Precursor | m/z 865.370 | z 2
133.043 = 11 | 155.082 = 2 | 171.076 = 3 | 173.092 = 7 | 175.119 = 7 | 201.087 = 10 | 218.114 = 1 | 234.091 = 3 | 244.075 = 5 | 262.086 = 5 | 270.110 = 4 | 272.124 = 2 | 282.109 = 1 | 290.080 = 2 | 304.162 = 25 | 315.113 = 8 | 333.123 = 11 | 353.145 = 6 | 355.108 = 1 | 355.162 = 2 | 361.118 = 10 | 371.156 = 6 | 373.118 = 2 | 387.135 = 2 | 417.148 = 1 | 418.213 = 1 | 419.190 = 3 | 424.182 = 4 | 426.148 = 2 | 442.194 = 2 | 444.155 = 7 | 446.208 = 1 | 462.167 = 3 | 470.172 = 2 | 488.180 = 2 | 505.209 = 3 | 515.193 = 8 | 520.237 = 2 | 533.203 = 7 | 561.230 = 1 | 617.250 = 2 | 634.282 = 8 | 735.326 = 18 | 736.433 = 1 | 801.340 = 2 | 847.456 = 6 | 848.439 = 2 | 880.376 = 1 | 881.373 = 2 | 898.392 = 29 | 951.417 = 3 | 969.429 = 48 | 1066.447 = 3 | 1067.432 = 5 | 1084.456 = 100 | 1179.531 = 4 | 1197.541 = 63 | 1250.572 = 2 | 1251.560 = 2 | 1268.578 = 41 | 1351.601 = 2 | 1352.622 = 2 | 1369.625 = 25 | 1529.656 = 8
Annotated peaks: 175.119 [y1]; 304.162 [y2]; 419.190 [y3]; 520.237 [y4]; 634.282 [y5]; 735.326 [y6]; 898.392 [y7]; 969.429 [y8]; 1084.456 [y9]; 1197.541 [y10]; 1268.578 [y11]; 1369.625 [y12]; 1529.656 [y13]; 201.087 [b2]; 361.118 [b3]; 462.167 [b4]; 533.203 [b5]; 617.250 [y5-NH3]; 880.376 [y7-H2O]; 881.373 [y7-NH3]; 951.417 [y8-H2O]; 1066.447 [y9-H2O]; 1067.432 [y9-NH3]; 1179.531 [y10-H2O]; 1250.572 [y11-H2O]; 1251.560 [y11-NH3]; 444.155 [b4-H2O]; 515.193 [b5-H2O]; 173.092 [a2]; 333.123 [a3]; 505.209 [a5]; 234.091 [internal-C(+57.02)T-CO]; 244.075 [internal-C(+57.02)T-H2O]; 262.086 [internal-C(+57.02)T]; 290.080 [internal-EC(+57.02)]; 446.208 [internal-C(+57.02)TAI]; 133.043 [imm. C(cam)]
Proposed peptide: AEC(+57.02)TAIDAYTNTDER
Conf.: confident
Calculated mass: 1728.7261 Da; Matched intensity: 87%; Backbone bonds with an ion: 13 of 14; Protein: Malic enzyme (LOC113492630, A0A7E5VCH9); Protein positions: 475-489; Organism: Trichoplusia ni

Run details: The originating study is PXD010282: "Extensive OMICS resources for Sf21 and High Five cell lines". Organisms in this study: Spodoptera frugiperda and Trichoplusia ni. Sample conditions: strain: High Five; material: cells; extract: tryptic peptides, high pH reversed-phase prefractionated; method: MaxQuant Andromeda peak list, HCD FTMS. For digestion, trypsin was used. Charge deconvolution was applied to those fragments whose charge was readable.